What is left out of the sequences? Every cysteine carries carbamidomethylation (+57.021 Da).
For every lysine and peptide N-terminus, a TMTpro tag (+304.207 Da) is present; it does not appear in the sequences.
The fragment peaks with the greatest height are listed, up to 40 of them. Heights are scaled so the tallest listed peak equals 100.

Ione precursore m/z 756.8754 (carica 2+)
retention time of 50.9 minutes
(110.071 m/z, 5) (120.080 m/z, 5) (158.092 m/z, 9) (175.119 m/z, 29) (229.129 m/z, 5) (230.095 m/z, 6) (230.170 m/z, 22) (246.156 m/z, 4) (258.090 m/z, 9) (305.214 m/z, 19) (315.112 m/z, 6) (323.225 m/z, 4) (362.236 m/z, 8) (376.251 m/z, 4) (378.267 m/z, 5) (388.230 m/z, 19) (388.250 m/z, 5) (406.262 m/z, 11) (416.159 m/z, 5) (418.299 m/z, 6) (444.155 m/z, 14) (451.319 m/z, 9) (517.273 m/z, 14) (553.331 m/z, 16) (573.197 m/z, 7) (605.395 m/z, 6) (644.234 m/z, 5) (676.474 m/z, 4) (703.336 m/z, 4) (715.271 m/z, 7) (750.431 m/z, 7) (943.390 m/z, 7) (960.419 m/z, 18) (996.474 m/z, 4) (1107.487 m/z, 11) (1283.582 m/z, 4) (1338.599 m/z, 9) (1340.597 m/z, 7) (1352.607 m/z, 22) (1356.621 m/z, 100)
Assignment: TFPCGEEAAAR (high, 99%)
Modifications: only the fixed ones
Precursor error: -0.0 ppm
Explained intensity: 46%
Bond coverage: 7 of 10
Neutral mass: 1511.736 Da
Residues whose order the peaks leave open: P3-C4, G5-E6
Fragment ions:
175.119: y1
305.214: intact tag
388.230: y4
960.419: y9
553.331: b2
444.155: internal PCGE
517.273: y5
1107.487: y10
406.262: b1
158.092: y1-NH3
573.197: internal PCGEE
943.390: y9-NH3
315.112: internal PCG
120.080: immonium F
644.234: internal PCGEEA
229.129: y2-NH3
378.267: a1
996.474: b6
703.336: y7
246.156: y2

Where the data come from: The biological source of the sample is Mus musculus. Sample details: material: chondrocytes; extract: total protein (unenriched); fraction: 08. Digest: trypsin. Measurements were performed with Orbitrap Fusion Lumos as the instrument.